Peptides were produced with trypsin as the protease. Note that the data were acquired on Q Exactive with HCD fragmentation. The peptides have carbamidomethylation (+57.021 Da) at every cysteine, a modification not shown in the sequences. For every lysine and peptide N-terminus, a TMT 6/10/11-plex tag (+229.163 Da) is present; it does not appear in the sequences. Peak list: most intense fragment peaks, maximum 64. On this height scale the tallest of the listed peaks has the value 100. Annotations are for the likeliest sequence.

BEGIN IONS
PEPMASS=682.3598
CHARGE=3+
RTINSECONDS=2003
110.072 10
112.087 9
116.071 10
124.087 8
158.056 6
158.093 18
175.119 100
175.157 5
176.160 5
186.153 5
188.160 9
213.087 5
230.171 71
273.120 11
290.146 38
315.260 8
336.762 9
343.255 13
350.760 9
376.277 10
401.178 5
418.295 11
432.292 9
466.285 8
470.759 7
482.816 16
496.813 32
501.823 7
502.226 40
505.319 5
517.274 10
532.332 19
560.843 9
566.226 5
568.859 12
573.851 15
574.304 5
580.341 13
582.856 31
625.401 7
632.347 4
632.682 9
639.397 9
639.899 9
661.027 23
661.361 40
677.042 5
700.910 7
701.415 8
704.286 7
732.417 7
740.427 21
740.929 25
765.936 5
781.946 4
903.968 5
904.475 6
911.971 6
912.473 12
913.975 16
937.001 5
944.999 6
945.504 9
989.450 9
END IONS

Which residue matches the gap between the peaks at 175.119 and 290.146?
Subtraction gives 115.027, which matches the residue mass of aspartate (D) (115.027).

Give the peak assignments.
175.119 y(1), 230.171 tag ion, 502.226 y(4)-CH4SO, 661.361 precursor-CH4SO 3+ isotope, 290.146 y(2), 496.813 b(4) 2+, 582.856 b(6) 2+, 740.929 b(9) 2+ isotope, 661.027 precursor-CH4SO 3+, 740.427 b(9) 2+, 532.332 b(5) 2+, 158.093 y(1)-NH3, 573.851 b(6)-H2O 2+, 343.255 b(1), 273.120 y(2)-NH3, 350.760 b(2) 2+, 432.292 b(3) 2+, 989.450 y(9)-CH4SO, 639.899 b(7) 2+ isotope, 639.397 b(7) 2+, 112.087 immonium R-NH3, 315.260 a(1), 704.286 y(6)-CH4SO, 401.178 y(3)-H2O, 566.226 y(4)

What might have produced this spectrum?
LKYEATISDM(ox)EDR (confidence 99%)